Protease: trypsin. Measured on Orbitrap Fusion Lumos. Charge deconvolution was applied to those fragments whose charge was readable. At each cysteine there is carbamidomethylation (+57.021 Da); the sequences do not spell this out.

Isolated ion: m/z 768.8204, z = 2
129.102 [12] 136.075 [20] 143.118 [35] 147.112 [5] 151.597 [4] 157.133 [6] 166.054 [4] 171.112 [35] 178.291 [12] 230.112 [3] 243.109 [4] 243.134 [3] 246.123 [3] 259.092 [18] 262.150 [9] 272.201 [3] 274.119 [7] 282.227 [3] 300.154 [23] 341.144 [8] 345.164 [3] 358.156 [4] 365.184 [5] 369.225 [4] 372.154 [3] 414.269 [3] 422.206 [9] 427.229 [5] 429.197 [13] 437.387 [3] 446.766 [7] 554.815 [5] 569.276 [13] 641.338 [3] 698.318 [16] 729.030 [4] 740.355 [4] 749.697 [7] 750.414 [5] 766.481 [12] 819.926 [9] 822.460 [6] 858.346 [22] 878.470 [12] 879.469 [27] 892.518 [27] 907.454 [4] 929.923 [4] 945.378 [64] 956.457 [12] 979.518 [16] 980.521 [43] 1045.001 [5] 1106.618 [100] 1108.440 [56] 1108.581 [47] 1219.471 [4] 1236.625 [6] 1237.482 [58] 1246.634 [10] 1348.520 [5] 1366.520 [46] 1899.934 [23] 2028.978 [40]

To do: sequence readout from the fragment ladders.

Converting the precursor at m/z 768.8204 (2+) to neutral mass gives 1535.626 Da.

y-ion ladder, read starting at the C-terminus, from H2O plus a proton (19.018):
y1 147.112: +128.094 = K
y3 365.184: +218.072 = maybe A + M(+15.99), or M + S; order not shown
y4 422.206: +57.022 = G
y5 569.276: +147.070 = F
y6 698.318: +129.042 = E
y7 858.346: +160.028 = C(+57.02)
y8 945.378: +87.032 = S
y9 1108.440: +163.062 = Y
y10 1237.482: +129.042 = E
y11 1366.520: +129.038 = E
The last y ion falls 170.11 short of MH+, which corresponds to maybe A + V, or G + L/I; order not shown

The b series goes from the N-terminus, and its starting value is a proton (1.007):
b2 171.112: +170.105 = maybe A + V, or G + L/I; order not shown
b3 300.154: +129.042 = E
b4 429.197: +129.043 = E

That gives <170.105>EEYSCEFG<218.072>K; these steps do not settle the rest.

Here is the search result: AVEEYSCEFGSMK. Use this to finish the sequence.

AV accounts for the 170.105 gap (calc. 170.106).
SM accounts for the 218.072 gap (calc. 218.073).
Total: 1535.627 Da calculated, 1535.626 Da from the precursor.

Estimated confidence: 99%
Assigned peaks: 129.102 y1-H2O, 136.075 immonium Y, 143.118 a2, 147.112 y1, 171.112 b2, 259.092 EE internal, 300.154 b3, 341.144 y6-NH3++, 365.184 y3, 422.206 y4, 429.197 b4, 569.276 y5, 698.318 y6, 858.346 y7, 945.378 y8, 1108.440 y9, 1219.471 y10-H2O, 1237.482 y10, 1348.520 y11-H2O, 1366.520 y11